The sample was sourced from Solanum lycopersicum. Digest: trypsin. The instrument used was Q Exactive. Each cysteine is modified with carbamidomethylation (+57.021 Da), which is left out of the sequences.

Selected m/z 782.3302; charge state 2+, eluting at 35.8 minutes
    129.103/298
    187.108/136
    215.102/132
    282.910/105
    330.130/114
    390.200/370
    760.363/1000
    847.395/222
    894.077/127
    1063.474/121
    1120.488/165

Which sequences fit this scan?
VDDNGDTSPSWNEK (secure)

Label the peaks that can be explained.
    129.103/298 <y1-H2O+>
    187.108/136 <a2+>
    215.102/132 <b2+>
    282.910/105 <?>
    330.130/114 <b3+>
    390.200/370 <y3+>
    760.363/1000 <y6+>
    847.395/222 <y7+>
    894.077/127 <?>
    1063.474/121 <y9+>
    1120.488/165 <y10+>

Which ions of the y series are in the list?
y3, y6, y7, y9 and y10.